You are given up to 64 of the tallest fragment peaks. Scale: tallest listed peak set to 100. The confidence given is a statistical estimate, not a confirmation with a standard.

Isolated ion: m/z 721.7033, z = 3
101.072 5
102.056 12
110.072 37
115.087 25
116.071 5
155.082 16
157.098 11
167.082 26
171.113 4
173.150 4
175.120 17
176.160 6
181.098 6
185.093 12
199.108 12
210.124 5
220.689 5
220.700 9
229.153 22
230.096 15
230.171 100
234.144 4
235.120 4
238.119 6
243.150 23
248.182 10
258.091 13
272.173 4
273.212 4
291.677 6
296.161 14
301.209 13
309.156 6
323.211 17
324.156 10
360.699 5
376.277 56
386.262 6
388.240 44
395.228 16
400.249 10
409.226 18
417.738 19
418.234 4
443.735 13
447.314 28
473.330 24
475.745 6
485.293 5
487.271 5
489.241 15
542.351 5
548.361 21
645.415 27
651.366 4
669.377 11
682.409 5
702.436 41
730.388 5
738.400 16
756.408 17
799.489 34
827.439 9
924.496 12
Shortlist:
* (+229.16)-ASPPSSPC(+57.02)LAS(+79.97)PGPTAK(+229.16)	75%
* (+229.16)-ASPPSS(+79.97)PC(+57.02)LASPGPTAK(+229.16)	20%
Too few site-determining ions to place the modification firmly.
Protein match: Cationic amino acid transporter 4 (Slc7a4, Q8BLQ7)
Residues: 417-433
Neutral mass: 2162.088 Da
Identified fragments (first sequence): {"whole tag": 230.171, "a1": 273.212, "b1": 301.209, "y4++": 323.211, "y1": 376.277, "b2": 388.240, "y6++": 400.249, "y2": 447.314, "b3": 485.293, "y3": 548.361, "y4": 645.415, "b5-H2O": 651.366, "b5": 669.377, "y5": 702.436, "b6-H2O": 738.400, "b6": 756.408, "y6": 799.489}

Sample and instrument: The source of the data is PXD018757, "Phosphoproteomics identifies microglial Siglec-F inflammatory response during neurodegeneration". The analysed material came from Mus musculus. Sample details: method: TMT labelled, phosphopeptide enrichment, LC-MS/MS. Peptides were produced with trypsin as the protease. Fragmentation: HCD.